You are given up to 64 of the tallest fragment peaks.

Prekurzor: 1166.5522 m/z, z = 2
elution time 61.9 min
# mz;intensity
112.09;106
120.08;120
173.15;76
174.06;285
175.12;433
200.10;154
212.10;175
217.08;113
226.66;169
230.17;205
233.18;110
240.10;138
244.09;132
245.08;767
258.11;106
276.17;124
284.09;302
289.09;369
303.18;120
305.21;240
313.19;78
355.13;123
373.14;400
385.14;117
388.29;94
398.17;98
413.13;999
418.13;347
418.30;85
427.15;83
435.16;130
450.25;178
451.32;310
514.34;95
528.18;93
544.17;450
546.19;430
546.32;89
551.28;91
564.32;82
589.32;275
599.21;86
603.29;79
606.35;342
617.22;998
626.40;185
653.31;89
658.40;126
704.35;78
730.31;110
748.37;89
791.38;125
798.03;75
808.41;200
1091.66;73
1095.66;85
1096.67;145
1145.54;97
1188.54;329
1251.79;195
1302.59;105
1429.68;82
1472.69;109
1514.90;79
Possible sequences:
1. (ac)-MDEQALLGLNPNADSDFRQR 0.98
Modifications: acetylation on the N-terminus
Molecular formula: C97H154N30O35S
Calculated mass: 2331.0914 Da
Precursor error: -0.6 ppm
Matched intensity: 46%
Backbone bonds with an ion: 11 of 19
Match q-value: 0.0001
Protein's organism: Homo sapiens
Order taken from the database: L7-N10, P11-D14, S15-D16, F17-R18
Peak labels: 617.22 b5+, 175.12 y1+, 546.19 b4+, 373.14 internal DEQ, 289.09 b2+, 418.13 b3+, 606.35 y4+, 1188.54 y10-NH3+, 174.06 b1+, 589.32 y4-NH3+, 808.41 y6+, 791.38 y6-NH3+, 355.13 internal DEQ-H2O, 303.18 y2+, 120.08 imm(F), 730.31 b6+, 1472.69 y13-NH3+, 112.09 imm(R-NH3), 1302.59 y11-NH3+, 398.17 internal PNAD, 528.18 b4-H2O+, 599.21 b5-H2O+, 603.29 y10++, 313.19 internal QAL, 704.35 y5-NH3+

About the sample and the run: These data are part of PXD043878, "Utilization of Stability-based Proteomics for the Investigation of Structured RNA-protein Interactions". The specimen is from Homo sapiens. Experimental condition: strain: LNCaP; material: nuclear lysate. The peptides result from digestion with trypsin. Peptides were fragmented with HCD and the spectra were recorded on Orbitrap Exploris 480.